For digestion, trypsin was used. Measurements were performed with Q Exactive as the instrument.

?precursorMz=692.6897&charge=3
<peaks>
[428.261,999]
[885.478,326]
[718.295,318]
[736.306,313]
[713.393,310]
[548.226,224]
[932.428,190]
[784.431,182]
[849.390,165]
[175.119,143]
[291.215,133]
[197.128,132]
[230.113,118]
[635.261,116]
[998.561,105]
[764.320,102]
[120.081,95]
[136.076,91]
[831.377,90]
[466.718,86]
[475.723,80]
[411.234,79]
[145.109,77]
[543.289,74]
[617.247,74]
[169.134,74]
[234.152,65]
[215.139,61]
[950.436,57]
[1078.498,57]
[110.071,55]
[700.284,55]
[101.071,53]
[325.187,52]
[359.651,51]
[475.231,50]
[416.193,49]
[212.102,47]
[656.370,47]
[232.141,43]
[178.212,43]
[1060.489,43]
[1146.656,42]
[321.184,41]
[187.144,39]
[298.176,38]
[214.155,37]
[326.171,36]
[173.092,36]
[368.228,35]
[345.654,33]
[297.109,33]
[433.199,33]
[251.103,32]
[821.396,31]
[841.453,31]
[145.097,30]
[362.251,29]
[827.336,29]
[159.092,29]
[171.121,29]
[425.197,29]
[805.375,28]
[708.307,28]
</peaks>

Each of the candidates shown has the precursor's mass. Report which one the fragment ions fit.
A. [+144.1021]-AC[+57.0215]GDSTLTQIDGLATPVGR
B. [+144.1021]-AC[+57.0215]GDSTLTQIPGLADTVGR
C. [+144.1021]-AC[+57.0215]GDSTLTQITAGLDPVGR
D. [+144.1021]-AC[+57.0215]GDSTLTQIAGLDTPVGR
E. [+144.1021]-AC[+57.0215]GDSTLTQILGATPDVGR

Option C.

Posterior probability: 99%
Ions assigned: 101.071 is imm. Q | 145.097 is internal TA-CO | 145.109 is cleaved tag | 169.134 is internal PV-CO | 173.092 is internal TA | 175.119 is y(1) | 187.144 is internal TL-CO | 197.128 is internal PV | 212.102 is internal TQ-H2O | 215.139 is internal TL | 230.113 is internal TQ | 232.141 is y(2) | 326.171 is internal LDP | 411.234 is y(4)-NH3 | 428.261 is y(4) | 433.199 is b(3) | 543.289 is y(5) | 548.226 is b(4) | 617.247 is b(5)-H2O | 635.261 is b(5) | 656.370 is y(6) | 708.307 is a(6) | 713.393 is y(7) | 718.295 is b(6)-H2O | 736.306 is b(6) | 784.431 is y(8) | 821.396 is a(7) | 831.377 is b(7)-H2O | 849.390 is b(7) | 885.478 is y(9) | 932.428 is b(8)-H2O | 950.436 is b(8) | 998.561 is y(10) | 1060.489 is b(9)-H2O | 1078.498 is b(9)